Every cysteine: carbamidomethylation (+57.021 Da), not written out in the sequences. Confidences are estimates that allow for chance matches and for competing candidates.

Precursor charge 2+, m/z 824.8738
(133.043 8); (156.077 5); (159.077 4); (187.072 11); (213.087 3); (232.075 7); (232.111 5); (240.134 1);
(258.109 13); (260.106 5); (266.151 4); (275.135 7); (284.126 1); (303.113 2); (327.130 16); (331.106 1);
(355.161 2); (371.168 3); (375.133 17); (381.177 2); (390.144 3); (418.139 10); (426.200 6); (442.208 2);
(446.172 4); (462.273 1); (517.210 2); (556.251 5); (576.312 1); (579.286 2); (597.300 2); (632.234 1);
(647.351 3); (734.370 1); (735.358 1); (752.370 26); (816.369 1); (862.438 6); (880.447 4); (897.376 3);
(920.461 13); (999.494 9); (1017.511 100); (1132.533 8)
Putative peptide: DAACVDPPAPVNASQH
Chance of being right: 99%
PTMs: only the fixed ones; Mass error: +1.2 ppm; Bonds covered: 11 of 15; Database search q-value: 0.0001; Observed mass: 1647.733 Da; Stretches of unproven order: D1-A2, P8-A9, P10-V11, S14-Q15
Peak labels: 133.043 = imm. C(cam), 156.077 = y1, 159.077 = a2, 187.072 = b2, 213.087 = internal DP, 232.075 = internal AC, 232.111 = internal CV-CO, 258.109 = b3, 260.106 = internal CV, 266.151 = internal PPA, 303.113 = internal AAC, 371.168 = y3, 375.133 = internal CVD, 381.177 = internal DPPA, 390.144 = a4, 418.139 = b4, 442.208 = y4, 446.172 = internal ACVD, 462.273 = internal PPAPV, 517.210 = b5, 556.251 = y5, 576.312 = internal PPAPVN, 597.300 = internal PVNASQ, 632.234 = b6, 734.370 = y7-H2O, 752.370 = y7, 816.369 = p-NH3 2+, 897.376 = b9, 920.461 = y9, 999.494 = y10-H2O, 1017.511 = y10, 1132.533 = y11

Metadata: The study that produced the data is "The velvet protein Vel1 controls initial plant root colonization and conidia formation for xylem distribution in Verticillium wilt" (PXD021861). Taxon: Verticillium dahliae JR2. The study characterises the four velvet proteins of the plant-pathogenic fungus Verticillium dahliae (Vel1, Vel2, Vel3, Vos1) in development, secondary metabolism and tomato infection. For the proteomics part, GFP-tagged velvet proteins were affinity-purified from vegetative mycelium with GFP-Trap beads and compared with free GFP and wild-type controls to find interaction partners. Sample conditions: strain: JR2; material: mycelium; medium: potato dextrose medium; time: 72 h growth; extract: GFP-Trap affinity pull-down. The digestion used trypsin. Instrument used: Q Exactive HF. Processing: isotope clusters collapsed and converted to charge 1; other peaks left as measured.